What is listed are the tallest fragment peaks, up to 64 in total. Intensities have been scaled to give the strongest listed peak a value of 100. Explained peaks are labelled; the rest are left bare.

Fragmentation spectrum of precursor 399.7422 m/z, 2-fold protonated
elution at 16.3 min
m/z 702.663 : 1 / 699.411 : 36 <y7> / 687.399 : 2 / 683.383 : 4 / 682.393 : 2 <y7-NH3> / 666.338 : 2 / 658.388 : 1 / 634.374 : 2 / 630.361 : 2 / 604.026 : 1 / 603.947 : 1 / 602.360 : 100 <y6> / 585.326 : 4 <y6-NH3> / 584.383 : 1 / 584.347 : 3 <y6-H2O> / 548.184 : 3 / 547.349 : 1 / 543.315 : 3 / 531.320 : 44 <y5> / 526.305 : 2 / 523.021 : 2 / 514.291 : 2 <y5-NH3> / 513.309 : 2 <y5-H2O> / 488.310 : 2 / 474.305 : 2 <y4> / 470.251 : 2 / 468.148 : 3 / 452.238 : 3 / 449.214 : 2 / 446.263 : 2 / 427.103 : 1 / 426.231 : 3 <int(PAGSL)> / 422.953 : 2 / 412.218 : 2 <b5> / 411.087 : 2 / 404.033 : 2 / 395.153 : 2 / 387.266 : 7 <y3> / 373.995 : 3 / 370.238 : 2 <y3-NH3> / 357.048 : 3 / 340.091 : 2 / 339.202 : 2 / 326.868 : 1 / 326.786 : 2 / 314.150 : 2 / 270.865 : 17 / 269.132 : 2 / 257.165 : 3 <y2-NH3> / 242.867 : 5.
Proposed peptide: VPAGSLVR (0.99)
PTMs: none; Calculated monoisotopic mass: 797.4759 Da; Precursor error: -7.6 ppm; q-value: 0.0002; Source protein: Prostaglandin F2 receptor negative regulator (PTGFRN, F1MT41); Taxon: Bos taurus

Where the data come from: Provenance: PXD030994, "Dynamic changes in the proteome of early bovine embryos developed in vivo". Sample: Bos taurus. Conditions of this sample: strain: Holstein (donor dams); material: pooled embryos; setting: developed in vivo; time: blastocyst. The digest was prepared with trypsin. For these measurements the instrument was timsTOF Pro.